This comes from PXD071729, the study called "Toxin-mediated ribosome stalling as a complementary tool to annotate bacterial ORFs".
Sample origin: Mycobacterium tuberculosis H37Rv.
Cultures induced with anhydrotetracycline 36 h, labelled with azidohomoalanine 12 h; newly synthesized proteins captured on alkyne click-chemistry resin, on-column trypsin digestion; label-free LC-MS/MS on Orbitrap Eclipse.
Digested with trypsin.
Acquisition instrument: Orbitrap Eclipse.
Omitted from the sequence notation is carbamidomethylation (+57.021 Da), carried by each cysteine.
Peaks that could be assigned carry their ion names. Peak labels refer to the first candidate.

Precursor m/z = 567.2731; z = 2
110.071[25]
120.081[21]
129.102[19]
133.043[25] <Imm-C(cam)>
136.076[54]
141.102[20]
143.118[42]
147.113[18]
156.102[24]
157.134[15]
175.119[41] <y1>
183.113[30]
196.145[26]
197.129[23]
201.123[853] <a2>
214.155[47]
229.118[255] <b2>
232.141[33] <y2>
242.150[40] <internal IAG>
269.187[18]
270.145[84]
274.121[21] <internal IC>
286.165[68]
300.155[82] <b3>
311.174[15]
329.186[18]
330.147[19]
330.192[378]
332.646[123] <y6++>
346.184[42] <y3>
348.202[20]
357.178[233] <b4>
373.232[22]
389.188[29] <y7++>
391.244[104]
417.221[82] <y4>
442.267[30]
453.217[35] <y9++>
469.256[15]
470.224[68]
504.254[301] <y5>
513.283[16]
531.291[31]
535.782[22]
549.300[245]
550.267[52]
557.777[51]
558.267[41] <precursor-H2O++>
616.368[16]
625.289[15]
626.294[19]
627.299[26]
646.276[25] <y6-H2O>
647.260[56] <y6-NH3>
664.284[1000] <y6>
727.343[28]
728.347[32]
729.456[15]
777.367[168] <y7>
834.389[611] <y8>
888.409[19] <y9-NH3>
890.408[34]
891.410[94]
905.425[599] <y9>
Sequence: DIAGICSANGR (99%)
Chemical formula: C44H76N16O17S | Share of listed intensity explained: 71% | Backbone bonds with an ion: 9 of 10 | From protein: Phosphoribosylformylglycinamidine synthase subunit PurQ (purQ, P9WHL5) | Protein positions: 178-188 | Species: Mycobacterium tuberculosis | Precursor neutral mass: 1132.532 Da